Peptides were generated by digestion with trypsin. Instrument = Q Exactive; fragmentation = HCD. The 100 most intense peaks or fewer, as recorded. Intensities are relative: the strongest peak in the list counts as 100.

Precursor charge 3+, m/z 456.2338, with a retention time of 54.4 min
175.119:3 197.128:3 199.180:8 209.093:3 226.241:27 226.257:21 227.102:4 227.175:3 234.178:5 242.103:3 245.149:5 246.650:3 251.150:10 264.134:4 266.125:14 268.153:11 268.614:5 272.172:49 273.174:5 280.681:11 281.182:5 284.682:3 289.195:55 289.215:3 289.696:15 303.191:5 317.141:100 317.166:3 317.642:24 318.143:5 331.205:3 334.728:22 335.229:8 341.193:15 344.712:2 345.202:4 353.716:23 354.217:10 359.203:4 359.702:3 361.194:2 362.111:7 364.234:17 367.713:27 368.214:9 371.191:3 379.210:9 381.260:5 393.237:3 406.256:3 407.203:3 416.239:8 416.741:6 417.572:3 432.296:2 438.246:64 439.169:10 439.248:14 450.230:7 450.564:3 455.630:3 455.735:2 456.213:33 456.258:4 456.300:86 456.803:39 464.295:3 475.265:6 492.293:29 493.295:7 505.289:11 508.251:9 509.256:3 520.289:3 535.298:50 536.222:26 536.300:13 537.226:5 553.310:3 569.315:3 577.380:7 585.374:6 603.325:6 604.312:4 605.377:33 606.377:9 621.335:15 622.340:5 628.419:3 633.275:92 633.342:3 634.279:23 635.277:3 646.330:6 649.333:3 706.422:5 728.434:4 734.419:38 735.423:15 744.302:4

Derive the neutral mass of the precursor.
It comes to 1365.680 Da, via (m/z − 1.00728) × 3.

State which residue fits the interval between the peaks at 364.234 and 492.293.
Delta = 128.059; match: glutamine (Q) (residue mass 128.059).

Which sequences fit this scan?
LLHQLEPPS(ph)PR (very high, 99%)

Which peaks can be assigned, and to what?
317.141 is y5²⁺; 633.275 is y5; 438.246 is y4-H3PO4; 535.298 is y5-H3PO4; 272.172 is y2; 734.419 is b6; 605.377 is b5; 492.293 is b4; 367.713 is b6²⁺; 536.222 is y4; 317.642 is y5²⁺ 13C; 634.279 is y5 13C; 364.234 is b3; 341.193 is y3-H3PO4; 735.423 is b6 13C; 266.125 is int(HQ); 439.248 is y4-H3PO4 13C; 536.300 is y5-H3PO4 13C; 268.153 is y5-H3PO4²⁺; 439.169 is y3; 251.150 is int(LH); 606.377 is b5 13C; 379.210 is int(LHQ); 508.251 is int(HQLE); 368.214 is b6²⁺ 13C; 199.180 is a2; 416.239 is b7²⁺; 493.295 is b4 13C; 362.111 is int(PPS(ph)); 577.380 is a5; 450.230 is precursor-H2O³⁺; 416.741 is b7²⁺ 13C; 475.265 is b4-NH3; 303.191 is b5²⁺; 273.174 is y2 13C; 268.614 is y4²⁺; 318.143 is y5²⁺ 13C2; 706.422 is a6; 537.226 is y4 13C; 227.102 is int(EP); 359.203 is b6-NH3²⁺; 744.302 is y6-H2O; 246.650 is b4²⁺; 371.191 is int(QLE); 359.702 is b6-NH3²⁺ 13C; 509.256 is int(HQLE) 13C; 450.564 is precursor-H2O³⁺ 13C; 464.295 is a4; 635.277 is y5 13C2; 227.175 is b2; 209.093 is int(EP-H2O); 175.119 is y1

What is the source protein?
SNF1-related protein kinase regulatory subunit gamma-1 (KING1, Q8LBB2), residues 123 to 133 (shared; other genes: 2).